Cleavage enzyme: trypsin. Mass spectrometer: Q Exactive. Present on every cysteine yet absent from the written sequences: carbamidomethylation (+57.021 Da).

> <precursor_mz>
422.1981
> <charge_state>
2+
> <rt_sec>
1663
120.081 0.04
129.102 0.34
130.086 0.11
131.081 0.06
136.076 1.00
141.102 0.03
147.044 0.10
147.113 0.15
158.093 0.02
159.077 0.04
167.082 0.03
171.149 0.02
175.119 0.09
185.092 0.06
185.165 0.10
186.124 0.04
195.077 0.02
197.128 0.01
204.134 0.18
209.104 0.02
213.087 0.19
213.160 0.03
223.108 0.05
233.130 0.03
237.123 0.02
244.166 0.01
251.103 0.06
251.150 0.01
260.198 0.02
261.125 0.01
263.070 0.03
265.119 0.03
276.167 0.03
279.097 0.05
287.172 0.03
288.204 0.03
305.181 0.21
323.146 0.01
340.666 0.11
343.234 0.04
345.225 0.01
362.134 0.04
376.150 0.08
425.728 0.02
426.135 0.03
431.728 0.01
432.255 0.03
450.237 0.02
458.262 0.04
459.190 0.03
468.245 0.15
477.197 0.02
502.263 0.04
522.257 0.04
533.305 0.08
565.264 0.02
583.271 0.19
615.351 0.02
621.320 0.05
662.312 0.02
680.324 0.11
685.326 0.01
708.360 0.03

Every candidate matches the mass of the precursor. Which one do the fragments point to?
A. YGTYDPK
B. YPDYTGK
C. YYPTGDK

YPDYTGK (B). Matched b and y ion counts: 5 for A, 9 for B and 3 for C.

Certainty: secure
Assigned peaks: y1-H2O at 129.10, y1-NH3 at 130.09, int TG-CO at 131.08, imm(Y) at 136.08, y1 at 147.11, int TG at 159.08, int PD-CO at 185.09, y2-H2O at 186.12, y2 at 204.13, int PD at 213.09, a2 at 233.13, int YT-CO at 237.12, int DY-CO at 251.10, b2 at 261.13, int YT at 265.12, int DY at 279.10, y3-H2O at 287.17, y3 at 305.18, y6++ at 340.67, b3 at 376.15, y4-H2O at 450.24, y4 at 468.25, int PDYT at 477.20, y5-H2O at 565.26, y5 at 583.27, y6-H2O at 662.31, y6 at 680.32